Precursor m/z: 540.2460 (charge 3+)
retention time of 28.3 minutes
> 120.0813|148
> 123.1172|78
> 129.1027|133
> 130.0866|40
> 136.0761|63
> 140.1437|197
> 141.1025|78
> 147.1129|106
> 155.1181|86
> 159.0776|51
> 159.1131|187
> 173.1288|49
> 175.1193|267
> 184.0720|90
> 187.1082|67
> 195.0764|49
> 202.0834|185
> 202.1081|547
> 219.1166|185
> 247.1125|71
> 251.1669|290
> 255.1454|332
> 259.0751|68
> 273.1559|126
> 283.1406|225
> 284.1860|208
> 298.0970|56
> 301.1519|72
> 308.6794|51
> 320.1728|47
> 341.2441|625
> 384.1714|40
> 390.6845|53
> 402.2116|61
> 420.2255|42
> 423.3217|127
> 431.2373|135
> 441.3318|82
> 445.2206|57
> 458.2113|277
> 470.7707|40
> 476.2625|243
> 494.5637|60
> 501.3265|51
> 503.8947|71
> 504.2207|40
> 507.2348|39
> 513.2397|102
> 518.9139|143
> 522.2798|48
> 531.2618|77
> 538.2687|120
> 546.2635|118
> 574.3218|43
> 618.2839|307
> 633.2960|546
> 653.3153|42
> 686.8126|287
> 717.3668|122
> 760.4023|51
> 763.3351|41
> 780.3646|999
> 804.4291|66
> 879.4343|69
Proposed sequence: M(ox)VHC(cam)WGSEDGLRR (confidence 99%)
Modified residues: oxidation on M1 and carbamidomethylation on C4
Error: +1.3 ppm
From protein: non-specific serine/threonine protein kinase (Esi_0060_0082, D8LQT3)
Location: 162-174
Observed mass: 1617.716 Da
Order not fixed by the main ion series: M1-V2, W5-E8, G10-R12
What each peak is: 175.1193 = y1+; 219.1166 = a2+; 247.1125 = b2+; 251.1669 = y4++; 308.6794 = y5++; 320.1728 = b3-CH4SO+; 384.1714 = b3+; 458.2113 = y11+++; 501.3265 = y4+; 518.9139 = parent-CH4SO+++; 538.2687 = y9++; 618.2839 = y10++; 686.8126 = y11++
Further peaks fit a co-eluting peptide: GGSVFSDQQR (2+), giving 202.0834 = b3+; 301.1519 = b4+; 431.2373 = y3+; 546.2635 = y4+; 633.2960 = y5+; 780.3646 = y6+; 879.4343 = y7+

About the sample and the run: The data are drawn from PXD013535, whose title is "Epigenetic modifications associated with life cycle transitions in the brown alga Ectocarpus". Material from Ectocarpus siliculosus was analysed. The sample: strain: Ec32; material: histones from isolated nuclei; extract: acid-extracted histones, SDS-PAGE gel band, protease digest. The peptides come from proteins digested with trypsin. Measured on Q Exactive HF-X (HCD).